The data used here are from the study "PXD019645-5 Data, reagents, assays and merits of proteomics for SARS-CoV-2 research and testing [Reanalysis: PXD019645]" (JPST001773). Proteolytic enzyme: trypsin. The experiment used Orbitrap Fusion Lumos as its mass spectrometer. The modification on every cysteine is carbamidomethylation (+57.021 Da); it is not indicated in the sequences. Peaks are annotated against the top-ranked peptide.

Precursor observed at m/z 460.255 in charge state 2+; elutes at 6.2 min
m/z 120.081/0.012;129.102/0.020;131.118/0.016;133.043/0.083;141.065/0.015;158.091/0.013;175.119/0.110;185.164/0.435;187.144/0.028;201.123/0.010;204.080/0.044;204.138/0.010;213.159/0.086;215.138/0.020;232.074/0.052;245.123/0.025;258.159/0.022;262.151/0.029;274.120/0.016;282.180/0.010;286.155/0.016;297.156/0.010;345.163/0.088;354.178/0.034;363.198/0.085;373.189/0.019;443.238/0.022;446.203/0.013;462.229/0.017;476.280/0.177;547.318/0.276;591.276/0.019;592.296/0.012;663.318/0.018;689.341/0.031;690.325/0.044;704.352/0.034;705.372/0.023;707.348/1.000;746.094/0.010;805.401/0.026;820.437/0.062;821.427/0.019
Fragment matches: 175.119 (y1) | 262.151 (y2) | 363.198 (y3) | 476.280 (y4) | 547.318 (y5) | 707.348 (y6) | 354.178 (y6++) | 820.437 (y7) | 213.159 (b2) | 373.189 (b3) | 158.091 (y1-NH3) | 245.123 (y2-NH3) | 689.341 (y6-H2O) | 690.325 (y6-NH3) | 185.164 (a2) | 187.144 (int(LT-CO)) | 204.080 (int(CA-CO)) | 215.138 (int(LT)) | 232.074 (int(CA)) | 274.120 (int(IC)) | 446.203 (int(CALT)) | 133.043 (C(cam) immonium)
Top hit: VICALTSR, probability 99%
Monoisotopic mass: 918.4957 Da | Intensity explained: 86% | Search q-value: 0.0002 | Measured neutral mass: 918.495 Da